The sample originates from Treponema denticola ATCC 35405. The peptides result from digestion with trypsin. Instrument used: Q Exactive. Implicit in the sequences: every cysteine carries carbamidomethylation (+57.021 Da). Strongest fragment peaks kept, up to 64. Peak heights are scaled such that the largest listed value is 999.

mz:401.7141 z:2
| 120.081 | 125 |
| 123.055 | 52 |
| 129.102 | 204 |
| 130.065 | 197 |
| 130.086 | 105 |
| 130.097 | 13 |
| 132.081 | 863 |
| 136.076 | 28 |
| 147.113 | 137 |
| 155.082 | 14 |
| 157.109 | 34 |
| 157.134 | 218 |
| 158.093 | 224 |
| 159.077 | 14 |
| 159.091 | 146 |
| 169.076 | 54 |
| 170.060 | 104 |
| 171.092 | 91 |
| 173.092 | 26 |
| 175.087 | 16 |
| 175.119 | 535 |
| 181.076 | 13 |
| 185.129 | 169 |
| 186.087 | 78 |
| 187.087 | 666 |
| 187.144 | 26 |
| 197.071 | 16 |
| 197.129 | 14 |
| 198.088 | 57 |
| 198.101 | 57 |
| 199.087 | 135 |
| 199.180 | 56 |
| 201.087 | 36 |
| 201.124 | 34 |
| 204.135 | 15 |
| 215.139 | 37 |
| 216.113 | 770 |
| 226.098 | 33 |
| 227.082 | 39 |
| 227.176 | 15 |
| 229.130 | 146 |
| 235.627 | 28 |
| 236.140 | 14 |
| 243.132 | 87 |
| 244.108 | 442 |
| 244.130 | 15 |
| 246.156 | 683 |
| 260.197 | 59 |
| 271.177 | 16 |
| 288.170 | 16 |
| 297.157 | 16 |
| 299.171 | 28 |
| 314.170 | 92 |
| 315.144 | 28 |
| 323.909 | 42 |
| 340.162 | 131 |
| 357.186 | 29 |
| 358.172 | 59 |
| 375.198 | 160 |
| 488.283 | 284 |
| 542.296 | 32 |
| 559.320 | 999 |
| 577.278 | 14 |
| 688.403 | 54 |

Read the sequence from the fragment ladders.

Given a precursor m/z of 401.7141 and a charge of 2+, the neutral mass equals 801.414 Da.

y ladder (C-terminus first), start = water + proton (19.018):
y1 175.119: +156.101 = R
y2 246.156: +71.037 = A
y3 375.198: +129.042 = E
y4 488.283: +113.085 = L/I
y5 559.320: +71.037 = A
Gap between the last y ion and the whole peptide (MH+): 243.10 = a gap, perhaps D + Q, or E + N, or G + W

The b ions, taken from the N-terminus, build up from a proton (1.007):
b2 244.108: +243.101 = a gap, perhaps D + Q, or E + N, or G + W
b3 315.144: +71.036 = A

These steps get as far as [243.101]ALEAR, leaving the gaps open. L is written for L/I.

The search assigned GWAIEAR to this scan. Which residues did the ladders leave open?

GW weighs 243.101, for the gap of 243.101.
The peptide's calculated mass is 801.413 Da.

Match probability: 99%
Peak labels: 157.109 y1-18, 157.134 internal AI-28, 158.093 y1-17, 159.091 Imm-W, 173.092 internal EA-28, 175.119 y1, 185.129 internal AI, 201.087 internal EA, 215.139 internal IE-28, 216.113 a2, 226.098 b2-18, 229.130 y2-17, 243.132 internal IE, 244.108 b2, 246.156 y2, 314.170 internal AIE, 315.144 b3, 357.186 y3-18, 358.172 y3-17, 375.198 y3, 488.283 y4, 542.296 y5-17, 559.320 y5